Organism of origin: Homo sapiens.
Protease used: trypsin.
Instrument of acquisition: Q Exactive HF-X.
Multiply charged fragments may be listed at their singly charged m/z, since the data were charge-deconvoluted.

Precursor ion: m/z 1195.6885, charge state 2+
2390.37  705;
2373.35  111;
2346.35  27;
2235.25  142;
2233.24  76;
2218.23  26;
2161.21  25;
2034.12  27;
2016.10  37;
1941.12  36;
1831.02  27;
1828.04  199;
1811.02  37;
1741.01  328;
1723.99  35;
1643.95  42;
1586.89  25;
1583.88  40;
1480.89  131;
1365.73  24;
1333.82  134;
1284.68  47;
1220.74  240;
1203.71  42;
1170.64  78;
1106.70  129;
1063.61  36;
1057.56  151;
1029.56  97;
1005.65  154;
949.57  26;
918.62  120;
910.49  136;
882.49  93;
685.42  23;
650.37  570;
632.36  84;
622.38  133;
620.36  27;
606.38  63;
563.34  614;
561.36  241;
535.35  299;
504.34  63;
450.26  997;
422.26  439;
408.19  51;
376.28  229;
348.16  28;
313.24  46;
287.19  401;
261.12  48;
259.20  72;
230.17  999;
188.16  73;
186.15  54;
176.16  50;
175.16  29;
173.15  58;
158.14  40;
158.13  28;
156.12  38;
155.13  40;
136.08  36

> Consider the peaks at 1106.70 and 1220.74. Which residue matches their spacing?
Spacing 114.04 -> asparagine (N), residue mass 114.04.

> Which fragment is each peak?
136.08,immonium Y
230.17,whole tag
259.20,a(1)
261.12,int(PY)
287.19,b(1)
348.16,int(SPY)
376.28,y(1)
408.19,int(PYF)
422.26,a(2)
450.26,b(2)
504.34,y(2)
535.35,a(3)
561.36,y(3)
563.34,b(3)
622.38,a(4)
632.36,b(4)-H2O
650.37,b(4)
882.49,a(6)
910.49,b(6)
918.62,y(4)
1005.65,y(5)
1029.56,a(7)
1057.56,b(7)
1106.70,y(6)
1170.64,b(8)
1203.71,y(7)-NH3
1220.74,y(7)
1284.68,b(9)
1333.82,y(8)
1480.89,y(9)
1643.95,y(10)
1723.99,y(11)-NH3
1741.01,y(11)
1811.02,y(12)-NH3
1828.04,y(12)
1941.12,y(13)
2390.37,p

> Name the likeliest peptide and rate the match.
1) (tmt)-GYISPYFINTSK(tmt)GQK(tmt) (confident, 99%)

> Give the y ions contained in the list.
y1, y2, y3, y4, y5, y6, y7, y8, y9, y10, y11, y12 and y13.

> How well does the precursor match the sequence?
From the calculated m/z, 1195.6880, an error of +0.4 ppm follows.

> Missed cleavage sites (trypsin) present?
Missed sites: 1, after K12.